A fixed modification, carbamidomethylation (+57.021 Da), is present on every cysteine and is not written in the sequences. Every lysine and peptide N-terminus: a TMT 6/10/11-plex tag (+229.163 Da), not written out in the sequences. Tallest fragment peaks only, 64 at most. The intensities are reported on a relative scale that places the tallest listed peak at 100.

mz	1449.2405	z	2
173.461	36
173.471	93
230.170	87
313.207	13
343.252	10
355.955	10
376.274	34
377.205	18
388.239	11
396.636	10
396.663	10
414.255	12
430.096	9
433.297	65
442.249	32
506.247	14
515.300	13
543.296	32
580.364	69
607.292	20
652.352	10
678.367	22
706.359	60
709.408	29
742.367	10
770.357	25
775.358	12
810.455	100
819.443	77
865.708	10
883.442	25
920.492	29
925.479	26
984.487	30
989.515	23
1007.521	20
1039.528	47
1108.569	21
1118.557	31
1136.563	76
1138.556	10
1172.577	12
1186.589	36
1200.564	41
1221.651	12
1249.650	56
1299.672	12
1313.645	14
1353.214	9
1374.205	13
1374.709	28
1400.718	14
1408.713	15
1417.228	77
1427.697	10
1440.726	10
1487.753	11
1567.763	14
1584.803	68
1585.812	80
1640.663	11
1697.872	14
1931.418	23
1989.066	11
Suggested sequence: M[+15.9949]ETYLTSELPSTLFNDTEFGK [very likely]
Formula: C124[13C]8H203N25[15N]2O43S; Theoretical neutral mass: 2896.4458 Da; Mass error: +7.1 ppm; Intensity explained: 72%; Bond coverage: 19 of 20; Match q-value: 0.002; Protein match: S-formylglutathione hydrolase (CTHT_0070110, G0SHI2); Residues: 125-145; Species: Chaetomium thermophilum; Measured neutral mass: 2896.466 Da; Residues whose order the peaks leave open: S7-E8
Peak assignments:
376.274	y1
433.297	y2
580.364	y3
709.408	y4
810.455	y5
925.479	y6
1039.528	y7
1186.589	y8
1299.672	y9
1400.718	y10
1487.753	y11
1584.803	y12
1697.872	y13
377.205	b1
506.247	b2
607.292	b3
770.357	b4
883.442	b5
984.487	b6
1200.564	b8
1313.645	b9
1567.763	y12-NH3
442.249	b2-CH4SO
543.296	b3-CH4SO
706.359	b4-CH4SO
819.443	b5-CH4SO
920.492	b6-CH4SO
1007.521	b7-CH4SO
1136.563	b8-CH4SO
1249.650	b9-CH4SO
1417.228	precursor-CH4SO++
1440.726	precursor-NH3++
230.170	cleaved tag
1585.812	y12 13C

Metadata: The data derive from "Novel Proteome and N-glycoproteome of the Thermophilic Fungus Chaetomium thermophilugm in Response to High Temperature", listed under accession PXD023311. The sample is from Thermochaetoides thermophila. Sample conditions: strain: CGMCC 3.17990; material: mycelium; medium: CCM medium; time: 3 days growth; temperature: 30, 50 and 55 °C mixed in one TMT set; fraction: 16. For digestion, trypsin was used. Spectra were acquired by HCD fragmentation; the instrument was Q Exactive Plus.